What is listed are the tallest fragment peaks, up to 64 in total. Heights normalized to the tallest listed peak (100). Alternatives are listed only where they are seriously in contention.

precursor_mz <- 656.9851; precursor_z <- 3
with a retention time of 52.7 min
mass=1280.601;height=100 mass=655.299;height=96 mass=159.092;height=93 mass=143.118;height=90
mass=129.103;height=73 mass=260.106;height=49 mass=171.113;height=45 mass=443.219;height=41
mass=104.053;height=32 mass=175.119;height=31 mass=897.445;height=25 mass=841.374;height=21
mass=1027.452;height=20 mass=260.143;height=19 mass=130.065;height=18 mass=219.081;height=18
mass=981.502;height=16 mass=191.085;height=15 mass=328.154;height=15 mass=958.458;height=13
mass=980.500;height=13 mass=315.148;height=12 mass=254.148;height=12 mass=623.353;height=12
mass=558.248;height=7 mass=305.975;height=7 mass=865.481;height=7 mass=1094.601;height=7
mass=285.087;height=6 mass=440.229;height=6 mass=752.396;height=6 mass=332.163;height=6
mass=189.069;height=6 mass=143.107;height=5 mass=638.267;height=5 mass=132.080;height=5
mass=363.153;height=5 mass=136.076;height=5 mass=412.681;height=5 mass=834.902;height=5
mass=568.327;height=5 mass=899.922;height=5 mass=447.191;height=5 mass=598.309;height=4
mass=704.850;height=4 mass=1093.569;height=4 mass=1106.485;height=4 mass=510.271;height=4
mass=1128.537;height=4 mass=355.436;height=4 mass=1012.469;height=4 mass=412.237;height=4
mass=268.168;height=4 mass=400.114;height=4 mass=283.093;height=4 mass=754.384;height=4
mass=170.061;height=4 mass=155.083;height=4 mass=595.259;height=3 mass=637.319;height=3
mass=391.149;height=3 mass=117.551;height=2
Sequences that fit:
  AVMGAMKPGVWWPDMHR | 0.99
Elemental formula: C89H133N25O20S3 | Calculated mass: 1967.9321 Da | Intensity explained: 67% | Cleavages seen: 9 of 16 | From protein: Xaa-Pro dipeptidase (PEPD, P12955) | Taxon: Homo sapiens | Measured neutral mass: 1967.933 Da
Assignments: y1 175.119; y3 443.219; y4 558.248; y5 655.299; y5²⁺ 328.154; y6 841.374; y7 1027.452; y10 1280.601; y11²⁺ 704.850; y15²⁺ 899.922; b2 171.113; y5-NH3 638.267; y6-NH3²⁺ 412.681; a2 143.118; internal-PG 155.083; internal-MG 189.069; internal-PGV 254.148; internal-MGA 260.106; internal-MK 260.143; internal-MGAM 391.149; internal-PGVW 440.229; immonium M 104.053; immonium W 159.092

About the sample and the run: Taxon: Homo sapiens. Conditions of this sample: run type: fraction series; material: kidney cortex biopsy, pooled; fraction: gel slice 13. Digestion enzyme: trypsin. Instrument for these spectra: Q Exactive HF.